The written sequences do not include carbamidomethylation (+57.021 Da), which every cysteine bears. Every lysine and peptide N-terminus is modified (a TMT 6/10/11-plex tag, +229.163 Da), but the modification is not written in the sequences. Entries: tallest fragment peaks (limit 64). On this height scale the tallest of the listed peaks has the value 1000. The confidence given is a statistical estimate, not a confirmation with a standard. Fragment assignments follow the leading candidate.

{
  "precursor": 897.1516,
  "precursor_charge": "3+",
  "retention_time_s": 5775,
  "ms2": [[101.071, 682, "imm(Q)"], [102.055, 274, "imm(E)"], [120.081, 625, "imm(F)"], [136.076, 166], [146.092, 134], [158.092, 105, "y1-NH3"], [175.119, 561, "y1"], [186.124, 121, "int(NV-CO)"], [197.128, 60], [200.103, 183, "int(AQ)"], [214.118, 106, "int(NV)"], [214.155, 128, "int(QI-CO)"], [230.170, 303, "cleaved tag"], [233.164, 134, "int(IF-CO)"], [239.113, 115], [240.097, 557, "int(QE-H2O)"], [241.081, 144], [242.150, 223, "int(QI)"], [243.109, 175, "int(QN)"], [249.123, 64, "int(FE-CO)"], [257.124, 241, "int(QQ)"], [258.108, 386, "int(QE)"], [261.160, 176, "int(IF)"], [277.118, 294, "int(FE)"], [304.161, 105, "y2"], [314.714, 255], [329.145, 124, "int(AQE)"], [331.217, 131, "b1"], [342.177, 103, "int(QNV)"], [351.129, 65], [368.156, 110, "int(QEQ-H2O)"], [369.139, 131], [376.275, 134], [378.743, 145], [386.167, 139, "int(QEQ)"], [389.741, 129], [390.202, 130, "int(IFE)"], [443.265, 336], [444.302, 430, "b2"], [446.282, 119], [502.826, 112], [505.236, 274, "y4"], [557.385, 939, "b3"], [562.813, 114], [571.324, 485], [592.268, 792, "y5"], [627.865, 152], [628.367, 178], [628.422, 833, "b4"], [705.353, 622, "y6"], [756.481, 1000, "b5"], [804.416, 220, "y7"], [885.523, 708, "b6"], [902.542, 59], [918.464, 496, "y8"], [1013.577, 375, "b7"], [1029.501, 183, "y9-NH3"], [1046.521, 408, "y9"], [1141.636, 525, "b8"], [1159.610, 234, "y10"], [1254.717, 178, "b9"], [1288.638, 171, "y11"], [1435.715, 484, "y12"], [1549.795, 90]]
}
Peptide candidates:
* TIIAQEQQIFELQNVISSNER - 99%
Monoisotopic mass: 2688.4285 Da; Mass error: +1.6 ppm; Share of listed intensity explained: 83%; Protein match: Fibrinogen gamma chain (FGG, I3JVB3); Protein positions: 119-139; Precursor neutral mass: 2688.433 Da

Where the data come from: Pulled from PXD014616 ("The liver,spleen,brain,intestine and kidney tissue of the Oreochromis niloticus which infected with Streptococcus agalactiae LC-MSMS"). The sample material stems from Oreochromis niloticus niloticus. Sample conditions: fraction: 10. Protease: trypsin. Fragmentation was carried out by HCD, with Q Exactive as the instrument.